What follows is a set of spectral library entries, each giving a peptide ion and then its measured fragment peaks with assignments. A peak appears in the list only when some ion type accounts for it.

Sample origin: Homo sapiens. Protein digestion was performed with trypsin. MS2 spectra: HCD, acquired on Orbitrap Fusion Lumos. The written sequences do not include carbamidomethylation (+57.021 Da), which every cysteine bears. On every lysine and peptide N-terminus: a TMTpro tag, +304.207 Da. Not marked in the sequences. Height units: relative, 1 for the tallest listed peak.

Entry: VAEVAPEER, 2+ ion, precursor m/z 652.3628
175.119: 0.62 [y1+]
227.102: 0.11 [internal-PE]
287.135: 0.09 [y2-NH3+]
304.161: 1.00 [y2+]
305.214: 0.15 [whole tag]
356.145: 0.11 [internal-PEE]
376.288: 0.23 [a1+]
404.283: 0.53 [b1+]
475.320: 0.18 [b2+]
513.230: 0.42 [y4-NH3+]
530.257: 0.27 [y4+]
584.268: 0.10 [y5-NH3+]
601.294: 0.18 [y5+]
604.363: 0.55 [b3+]
643.358: 0.09 [p-H2O++]
700.362: 0.43 [y6+]
703.431: 0.56 [b4+]
774.468: 0.88 [b5+]
829.405: 0.12 [y7+]
900.441: 0.70 [y8+]
1000.563: 0.27 [b7+]
How sure: 0.99

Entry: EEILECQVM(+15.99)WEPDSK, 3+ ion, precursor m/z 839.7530
159.091: 0.11 [imm. W]
247.111: 0.05 [internal-VM(+15.99)]
289.096: 0.15 [internal-CQ]
305.214: 0.06 [whole tag]
306.126: 0.06 [internal-M(+15.99)W-CO]
334.122: 0.08 [internal-M(+15.99)W]
375.719: 0.08 [y4++]
434.257: 0.06 [b1+]
451.320: 0.18 [y1+]
463.164: 0.08 [internal-M(+15.99)WE]
538.352: 0.28 [y2+]
563.299: 0.14 [b2+]
648.389: 0.04 [a3+]
653.379: 0.10 [y3+]
676.383: 0.32 [b3+]
750.431: 1.00 [y4+]
789.467: 0.36 [b4+]
861.463: 0.06 [y5-H2O+]
879.474: 0.11 [y5+]
918.510: 0.43 [b5+]
1065.553: 0.11 [y6+]
1078.541: 0.11 [b6+]
1148.590: 0.05 [y7-CH4SO+]
1206.598: 0.18 [b7+]
1305.666: 0.13 [b8+]
How sure: 0.99

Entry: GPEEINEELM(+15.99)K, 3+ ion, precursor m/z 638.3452
226.082: 0.06 [internal-NE-H2O]
228.134: 0.06 [internal-IN]
244.093: 0.14 [internal-NE]
259.092: 0.05 [internal-EE]
267.682: 0.07 [y2-CH4SO++]
299.681: 0.06 [y2++]
305.214: 0.10 [whole tag]
324.224: 0.06 [y3-CH4SO++]
356.223: 0.07 [y3++]
362.236: 0.14 [b1+]
373.135: 0.06 [internal-NEE]
451.320: 0.56 [y1+]
534.357: 0.28 [y2-CH4SO+]
588.331: 0.25 [b3+]
598.355: 0.34 [y2+]
647.440: 0.18 [y3-CH4SO+]
689.378: 0.08 [a4+]
711.438: 0.15 [y3+]
717.373: 1.00 [b4+]
776.482: 0.06 [y4-CH4SO+]
802.462: 0.06 [a5+]
830.456: 0.37 [b5+]
840.481: 0.05 [y4+]
944.498: 0.17 [b6+]
1073.541: 0.07 [b7+]
1202.581: 0.11 [b8+]
How sure: 0.99